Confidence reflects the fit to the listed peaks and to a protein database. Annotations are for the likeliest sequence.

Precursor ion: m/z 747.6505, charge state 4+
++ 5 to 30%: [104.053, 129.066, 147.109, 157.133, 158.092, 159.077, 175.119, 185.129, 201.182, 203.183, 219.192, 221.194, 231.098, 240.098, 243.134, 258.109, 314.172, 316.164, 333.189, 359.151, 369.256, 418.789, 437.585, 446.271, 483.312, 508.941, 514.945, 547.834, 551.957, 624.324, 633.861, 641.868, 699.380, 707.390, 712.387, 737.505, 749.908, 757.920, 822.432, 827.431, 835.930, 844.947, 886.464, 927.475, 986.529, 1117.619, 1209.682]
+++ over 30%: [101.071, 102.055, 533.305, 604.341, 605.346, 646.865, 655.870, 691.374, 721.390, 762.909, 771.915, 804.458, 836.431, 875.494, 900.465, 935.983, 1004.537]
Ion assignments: 175.119 = y1 +R, 333.189 = y3 +GT, 446.271 = y4 +L, 533.305 = y5 +S, 604.341 = y6 +A, 691.374 = y7 +S, 804.458 = y8 +L, 875.494 = y9 +A, 1004.537 = y10 +E, 1117.619 = y11 +L, 737.505 = b1 +[iTRAQ8plex]-K[iTRAQ8plex], 369.256 = b1++, 418.789 = b2++ +V, 483.312 = b3++ +E, 547.834 = b4++ +E, 1209.682 = b5 +D, 605.346 = b5++, 655.870 = b6++ +T, 721.390 = b7++ +M, 771.915 = b8++ +T, 836.431 = b9++ +E, 900.465 = b10++ +Q, 935.983 = b11++ +A, 158.092 = y1-NH3, 316.164 = y3-NH3, 986.529 = y10-H2O, 646.865 = b6-H2O++, 712.387 = b7-H2O++, 762.909 = b8-H2O++, 827.431 = b9-H2O++, 927.475 = b11-NH3++, 157.133 = int(AL-CO), 159.077 = int(SA), 185.129 = int(AL), 231.098 = int(TE), 240.098 = int(EQ-H2O), 243.134 = int(LE), 258.109 = int(EQ), 314.172 = int(ALE), 101.071 = immonium Q, 102.055 = immonium E, 104.053 = immonium M
Candidates, best first:
1) [iTRAQ8plex]-K[iTRAQ8plex]VEEDTMTEQALEALSASLGTR [confident, 99%]
Molecular formula: C112[13C]14H215N33[15N]2O45S
Calculated monoisotopic mass: 2986.5742 Da
Intensity explained: 84%
Observed mass: 2986.573 Da

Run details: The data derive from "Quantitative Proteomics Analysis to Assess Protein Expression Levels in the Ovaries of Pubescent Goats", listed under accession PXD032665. The biological source of the sample is Capra hircus. Recorded for this sample: strain: Anhui white goat; material: ovary; itraq mix: prepubertal and pubertal ovaries. enzyme=trypsin. Recorded on Q Exactive HF.